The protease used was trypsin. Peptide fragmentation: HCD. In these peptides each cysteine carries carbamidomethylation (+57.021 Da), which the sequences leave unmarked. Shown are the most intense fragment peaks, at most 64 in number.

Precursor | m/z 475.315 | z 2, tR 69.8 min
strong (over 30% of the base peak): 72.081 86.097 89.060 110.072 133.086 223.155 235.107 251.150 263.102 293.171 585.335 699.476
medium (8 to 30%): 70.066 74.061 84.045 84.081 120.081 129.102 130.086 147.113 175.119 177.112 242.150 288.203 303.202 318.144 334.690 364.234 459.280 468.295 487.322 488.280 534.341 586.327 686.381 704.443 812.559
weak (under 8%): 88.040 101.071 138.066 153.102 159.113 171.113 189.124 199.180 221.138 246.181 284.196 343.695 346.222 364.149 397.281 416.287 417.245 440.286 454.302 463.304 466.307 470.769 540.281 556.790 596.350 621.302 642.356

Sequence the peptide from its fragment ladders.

From precursor m/z 475.315 and charge 2+, the neutral mass comes to 948.615 Da.

In the y series, reading runs from the C-terminus and begins at water plus a proton (19.018):
y1 147.113: +128.095 = K
y2 246.181: +99.068 = V
y3 303.202: +57.021 = G
y4 416.287: +113.085 = L/I
y5 487.322: +71.035 = A
y7 699.476: +212.154 = a mass that would fit L/I + V
y8 812.559: +113.083 = L/I
From the last y ion to the intact peptide (MH+): 137.06 = H

For the b series, read from the N-terminus and start from a proton (1.007):
b2 251.150: +250.143 = a mass that would fit H + L/I
b3 364.234: +113.084 = L/I
b4 463.304: +99.070 = V
b5 534.341: +71.037 = A
b7 704.443: +170.102 = a mass that would fit A + V, or G + L/I
Last b -> MH+ - H2O (whole peptide): 227.17 = a mass that would fit K + V

The assignment is HLIVAIGVK, and calculation gives its mass as 948.612 Da. The ladders do not distinguish L from I.

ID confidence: confident, 99%
Labelled peaks: y1 (147.113), y2 (246.181), y3 (303.202), y4 (416.287), y5 (487.322), y7 (699.476), y8 (812.559), b2 (251.150), b3 (364.234), b4 (463.304), b5 (534.341), b7 (704.443), y1-18 (129.102), y1-17 (130.086), b3-18 (346.222), a2 (223.155), p-18^2 (466.307), internal-AIG (242.150), internal-IVA (284.196), internal-LIVA (397.281), imm(V) (72.081), imm(K-17) (84.081), imm(L/I) (86.097), imm(H) (110.072)